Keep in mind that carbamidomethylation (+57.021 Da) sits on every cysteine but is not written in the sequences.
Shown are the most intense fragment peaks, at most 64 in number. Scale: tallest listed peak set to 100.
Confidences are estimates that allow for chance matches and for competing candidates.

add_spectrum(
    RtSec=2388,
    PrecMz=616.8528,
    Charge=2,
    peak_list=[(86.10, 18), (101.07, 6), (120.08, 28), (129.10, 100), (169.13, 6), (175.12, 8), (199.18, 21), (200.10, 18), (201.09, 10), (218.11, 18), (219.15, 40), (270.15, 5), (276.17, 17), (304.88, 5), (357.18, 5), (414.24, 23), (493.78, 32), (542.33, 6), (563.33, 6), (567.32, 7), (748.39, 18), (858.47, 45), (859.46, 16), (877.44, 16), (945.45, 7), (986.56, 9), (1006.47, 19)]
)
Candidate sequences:
1) VFKSTQKPVQA	confident
Theoretical neutral mass: 1231.6925 Da | Error: -1.2 ppm | Protein: Large ribosomal subunit protein uL24 (rplX, Q9HWE6) | Protein positions: 94-104 | Organism: Pseudomonas aeruginosa
Explained peaks:
* 101.07 = imm Q
* 120.08 = imm F
* 200.10 = y2-H2O
* 201.09 = y2-NH3
* 218.11 = y2
* 219.15 = a2
* 276.17 = int FK
* 414.24 = y4
* 493.78 = y9++
* 542.33 = y5
* 563.33 = b5
* 567.32 = y10++
* 858.47 = y8
* 986.56 = y9

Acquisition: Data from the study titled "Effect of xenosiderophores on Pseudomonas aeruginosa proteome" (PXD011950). Species: Pseudomonas aeruginosa PAO1. Conditions of this sample: strain: PAO1; material: cell lysate; medium: iron-starvation medium. Protein cleavage by trypsin. Spectra from Q Exactive.